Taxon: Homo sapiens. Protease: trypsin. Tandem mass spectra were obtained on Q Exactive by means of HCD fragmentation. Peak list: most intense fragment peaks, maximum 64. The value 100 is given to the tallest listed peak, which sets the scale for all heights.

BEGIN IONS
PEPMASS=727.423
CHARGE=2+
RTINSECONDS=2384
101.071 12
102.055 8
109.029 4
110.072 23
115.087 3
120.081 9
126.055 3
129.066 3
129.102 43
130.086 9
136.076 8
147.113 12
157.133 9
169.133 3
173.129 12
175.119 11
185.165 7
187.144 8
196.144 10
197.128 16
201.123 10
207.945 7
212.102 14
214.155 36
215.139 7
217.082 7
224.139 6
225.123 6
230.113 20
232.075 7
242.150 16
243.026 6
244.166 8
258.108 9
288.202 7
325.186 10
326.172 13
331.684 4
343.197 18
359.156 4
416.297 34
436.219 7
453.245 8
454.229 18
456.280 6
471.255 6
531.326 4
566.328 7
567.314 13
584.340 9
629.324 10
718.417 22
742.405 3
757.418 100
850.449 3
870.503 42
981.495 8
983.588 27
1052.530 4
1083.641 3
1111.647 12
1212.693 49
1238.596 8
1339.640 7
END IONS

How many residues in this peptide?
Length: 12 residues.

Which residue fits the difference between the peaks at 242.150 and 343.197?
The separation is 101.047, consistent with threonine (T) at residue mass 101.048.

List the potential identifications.
QITQLLPEDLRK [99%]

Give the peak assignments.
y6+ at 757.418; y10+ at 1212.693; y1-H2O+ at 129.102; y7+ at 870.503; a2+ at 214.155; y3+ at 416.297; y8+ at 983.588; prec-H2O++ at 718.417; internal TQ at 230.113; b4-NH3+ at 454.229; b3+ at 343.197; internal IT-H2O at 197.128; b2+ at 242.150; internal TQ-H2O at 212.102; b5-NH3+ at 567.314; b3-NH3+ at 326.172; a1+ at 101.071; y1+ at 147.113; y9+ at 1111.647; b3-H2O+ at 325.186; b5+ at 584.340; y1-NH3+ at 130.086; Imm-E at 102.055; b4-H2O+ at 453.245; internal IT-CO at 187.144; internal IT at 215.139; b5-H2O+ at 566.328; b2-H2O+ at 224.139; b4+ at 471.255; b2-NH3+ at 225.123; internal ITQL at 456.280; y4+ at 531.326

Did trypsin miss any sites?
Missed cleavage count: 1; located after R11.